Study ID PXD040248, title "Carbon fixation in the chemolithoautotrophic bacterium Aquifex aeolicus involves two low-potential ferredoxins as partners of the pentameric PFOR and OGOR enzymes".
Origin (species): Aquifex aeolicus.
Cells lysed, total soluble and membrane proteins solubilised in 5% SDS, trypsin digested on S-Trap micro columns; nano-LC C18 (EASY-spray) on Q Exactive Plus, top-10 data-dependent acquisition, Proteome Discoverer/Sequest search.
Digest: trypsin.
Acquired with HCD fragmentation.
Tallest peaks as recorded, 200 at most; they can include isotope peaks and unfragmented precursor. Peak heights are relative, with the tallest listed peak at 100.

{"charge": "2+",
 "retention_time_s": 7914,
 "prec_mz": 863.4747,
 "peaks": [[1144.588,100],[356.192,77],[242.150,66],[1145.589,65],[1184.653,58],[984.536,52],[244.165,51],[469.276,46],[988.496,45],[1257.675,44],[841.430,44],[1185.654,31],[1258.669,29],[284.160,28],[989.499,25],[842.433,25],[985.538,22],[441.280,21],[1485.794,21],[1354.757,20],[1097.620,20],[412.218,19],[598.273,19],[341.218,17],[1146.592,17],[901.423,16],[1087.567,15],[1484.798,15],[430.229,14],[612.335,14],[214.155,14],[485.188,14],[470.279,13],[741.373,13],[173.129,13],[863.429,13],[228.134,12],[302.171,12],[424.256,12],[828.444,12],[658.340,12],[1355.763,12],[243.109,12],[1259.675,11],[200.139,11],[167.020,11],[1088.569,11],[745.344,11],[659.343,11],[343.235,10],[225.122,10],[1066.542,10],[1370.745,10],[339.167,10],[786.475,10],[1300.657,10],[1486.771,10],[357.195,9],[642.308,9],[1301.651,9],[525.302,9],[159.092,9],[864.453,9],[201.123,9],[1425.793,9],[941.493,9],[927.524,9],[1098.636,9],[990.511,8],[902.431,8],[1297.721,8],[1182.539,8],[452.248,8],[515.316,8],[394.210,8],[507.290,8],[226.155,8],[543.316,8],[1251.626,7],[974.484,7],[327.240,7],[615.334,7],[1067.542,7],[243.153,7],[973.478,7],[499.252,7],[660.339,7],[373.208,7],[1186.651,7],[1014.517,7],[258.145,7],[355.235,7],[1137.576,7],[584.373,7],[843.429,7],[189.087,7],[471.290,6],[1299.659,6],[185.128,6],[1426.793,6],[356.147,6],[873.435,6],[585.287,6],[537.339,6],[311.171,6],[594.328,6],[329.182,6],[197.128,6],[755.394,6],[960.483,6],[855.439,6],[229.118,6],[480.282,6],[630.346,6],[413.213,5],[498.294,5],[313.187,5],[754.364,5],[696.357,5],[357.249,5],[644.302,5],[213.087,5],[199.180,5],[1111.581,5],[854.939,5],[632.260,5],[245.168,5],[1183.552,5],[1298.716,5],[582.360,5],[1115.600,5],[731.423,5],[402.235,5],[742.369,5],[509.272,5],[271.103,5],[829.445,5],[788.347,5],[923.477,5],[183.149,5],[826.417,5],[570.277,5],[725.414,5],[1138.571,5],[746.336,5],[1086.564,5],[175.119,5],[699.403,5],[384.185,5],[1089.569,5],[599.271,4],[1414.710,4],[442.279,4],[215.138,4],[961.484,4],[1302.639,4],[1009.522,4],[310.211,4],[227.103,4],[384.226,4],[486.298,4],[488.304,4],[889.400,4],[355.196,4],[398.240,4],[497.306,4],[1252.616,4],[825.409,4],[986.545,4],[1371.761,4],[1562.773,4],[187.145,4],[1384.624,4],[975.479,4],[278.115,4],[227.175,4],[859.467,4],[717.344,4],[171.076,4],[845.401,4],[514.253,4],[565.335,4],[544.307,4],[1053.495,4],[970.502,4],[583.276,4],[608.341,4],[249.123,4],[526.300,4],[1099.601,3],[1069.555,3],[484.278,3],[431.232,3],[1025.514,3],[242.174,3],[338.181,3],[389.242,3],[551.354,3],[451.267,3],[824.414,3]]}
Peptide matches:
#1 IQNLIGVFPEEELPK: 0.99
Calculated monoisotopic mass: 1724.9349 Da
Precursor mass error: -0.0 ppm
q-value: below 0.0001
Protein: RNA polymerase sigma factor SigA (rpoD, O67464)
Species: Aquifex aeolicus
Precursor neutral mass: 1724.935 Da
Residues whose order the peaks leave open: I1-Q2, P9-E10, P14-K15
Matched peaks: internal LI-28 (199.180) | internal NL-28 (200.139) | a2 (214.155) | b2-17 (225.122) | y2-18 (226.155) | internal PE (227.103) | internal LI (227.175) | internal NL (228.134) | b2 (242.150) | internal QN (243.109) | b2+i (243.153) | y2 (244.165) | y2+i (245.168) | b3-18 (338.181) | b3-17 (339.167) | internal NLI (341.218) | internal PEE (356.147) | b3 (356.192) | b3+i (357.195) | y3 (357.249) | internal NLIG (398.240) | a4 (441.280) | b4-18 (451.267) | b4-17 (452.248) | b4 (469.276) | b4+i (470.279) | internal PEEE (485.188) | b5-17 (565.335) | b5 (582.360) | internal PEEEL (598.273) | internal PEEEL+i (599.271) | y5 (615.334) | y7 (841.430) | y7+i (842.433) | y7+2i (843.429) | y8 (988.496) | y8+i (989.499) | y9-18 (1069.555) | y9 (1087.567) | y9+i (1088.569) | y9+2i (1089.569) | y10 (1144.588) | y10+i (1145.589) | y10+2i (1146.592) | y11 (1257.675) | y11+i (1258.669) | y11+2i (1259.675) | y12 (1370.745) | y13 (1484.798) | y13+i (1485.794)
Probable co-eluting peptide: STLAGISIGVEDLQVPK (2+, m/z 863.98): b2 (189.087) | b3 (302.171) | y3 (343.235) | b4 (373.208) | b5 (430.229) | y4 (471.290) | b6 (543.316) | y5 (584.373) | b7 (630.346) | y6 (699.403) | y7 (828.444) | y9 (984.536) | y10 (1097.620) | y11 (1184.653) | y13 (1354.757) | y14 (1425.793)